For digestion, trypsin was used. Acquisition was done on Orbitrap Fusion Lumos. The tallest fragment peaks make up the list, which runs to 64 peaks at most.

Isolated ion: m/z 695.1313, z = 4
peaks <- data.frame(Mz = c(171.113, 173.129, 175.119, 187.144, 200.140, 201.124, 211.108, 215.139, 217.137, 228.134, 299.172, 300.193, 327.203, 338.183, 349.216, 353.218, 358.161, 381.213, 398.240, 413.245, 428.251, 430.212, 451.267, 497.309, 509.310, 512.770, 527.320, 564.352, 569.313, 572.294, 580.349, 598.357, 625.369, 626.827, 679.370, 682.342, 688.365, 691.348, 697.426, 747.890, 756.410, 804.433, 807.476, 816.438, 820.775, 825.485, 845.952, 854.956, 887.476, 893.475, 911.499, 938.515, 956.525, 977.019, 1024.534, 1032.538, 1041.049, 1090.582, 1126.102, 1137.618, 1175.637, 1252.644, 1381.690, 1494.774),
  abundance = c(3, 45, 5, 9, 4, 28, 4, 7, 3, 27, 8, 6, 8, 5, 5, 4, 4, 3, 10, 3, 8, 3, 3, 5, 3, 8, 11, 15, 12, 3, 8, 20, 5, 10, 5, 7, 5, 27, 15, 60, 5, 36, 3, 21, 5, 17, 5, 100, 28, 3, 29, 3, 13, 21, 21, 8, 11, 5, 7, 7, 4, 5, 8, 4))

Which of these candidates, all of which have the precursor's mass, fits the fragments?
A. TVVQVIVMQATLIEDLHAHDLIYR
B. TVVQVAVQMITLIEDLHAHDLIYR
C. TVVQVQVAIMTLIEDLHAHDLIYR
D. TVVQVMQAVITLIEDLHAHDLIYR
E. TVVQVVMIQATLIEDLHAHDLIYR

B
The counts of b and y ions that match are 25 for A, 32 for B, 27 for C, 27 for D and 25 for E.

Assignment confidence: 99%
Explained peaks:
ion	m/z
y1	175.119
y2	338.183
y3	451.267
y4	564.352
y6	816.438
y7	887.476
y8	1024.534
y8²⁺	512.770
y9	1137.618
y9²⁺	569.313
y10	1252.644
y10²⁺	626.827
y11	1381.690
y11²⁺	691.348
y12	1494.774
y12²⁺	747.890
y13²⁺	804.433
y14²⁺	854.956
y15²⁺	911.499
y16²⁺	977.019
y17²⁺	1041.049
y18²⁺	1090.582
y19²⁺	1126.102
y20²⁺	1175.637
b2	201.124
b3	300.193
b4	428.251
b5	527.320
b6	598.357
b7	697.426
b8	825.485
b9	956.525
y11-H2O²⁺	682.342
y14-H2O²⁺	845.952
y17-NH3²⁺	1032.538
b5-H2O	509.310
b6-H2O	580.349
b8-H2O	807.476
b9-H2O	938.515
a2	173.129
internal VA	171.113
internal IT-CO	187.144
internal VQ-CO	200.140
internal IT	215.139
internal VQ	228.134
internal QVA	299.172
internal VVQ	327.203
internal IED	358.161
internal VQVA	398.240
internal AVQM	430.212